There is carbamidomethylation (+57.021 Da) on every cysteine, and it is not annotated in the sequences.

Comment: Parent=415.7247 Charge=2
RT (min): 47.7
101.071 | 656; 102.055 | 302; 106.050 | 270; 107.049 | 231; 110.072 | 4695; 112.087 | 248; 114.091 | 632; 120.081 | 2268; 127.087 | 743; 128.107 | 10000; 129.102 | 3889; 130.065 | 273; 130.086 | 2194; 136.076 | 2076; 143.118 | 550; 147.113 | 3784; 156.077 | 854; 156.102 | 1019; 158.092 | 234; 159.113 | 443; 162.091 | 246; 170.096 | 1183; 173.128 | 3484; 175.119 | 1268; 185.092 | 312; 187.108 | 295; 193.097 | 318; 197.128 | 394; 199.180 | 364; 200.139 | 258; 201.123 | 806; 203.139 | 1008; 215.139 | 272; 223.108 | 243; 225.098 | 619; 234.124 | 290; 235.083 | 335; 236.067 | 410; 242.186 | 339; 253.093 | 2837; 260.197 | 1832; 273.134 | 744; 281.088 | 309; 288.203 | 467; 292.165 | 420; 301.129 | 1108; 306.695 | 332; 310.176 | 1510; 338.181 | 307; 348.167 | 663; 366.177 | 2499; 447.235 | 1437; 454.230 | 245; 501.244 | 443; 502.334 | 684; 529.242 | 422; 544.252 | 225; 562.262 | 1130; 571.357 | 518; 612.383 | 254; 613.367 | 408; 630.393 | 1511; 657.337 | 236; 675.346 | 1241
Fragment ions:
  147.11 y1 +K
  447.24 y4 +GGW
  562.26 y5 +D
  675.35 y6 +L
  156.10 b1 +[+42.0106]-L
  129.10 y1-H2O
  130.09 y1-NH3
  544.25 y5-H2O
  657.34 y6-H2O
  128.11 a1
  301.13 internal GGW
Call: [+42.0106]-LLDGGWK
Estimated confidence: 0.99
Also possible: none found
Molecular formula: C39H59N9O11
Calculated monoisotopic mass: 829.4334 Da
Mass error: +1.7 ppm
Measured neutral mass: 829.435 Da

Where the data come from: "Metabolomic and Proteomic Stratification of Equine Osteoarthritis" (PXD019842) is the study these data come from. The biological material was derived from Equus caballus. Conditions of this sample: material: synovial fluid; extract: ProteoMiner depleted. Enzyme used for proteolysis: trypsin. The instrument used was Q Exactive.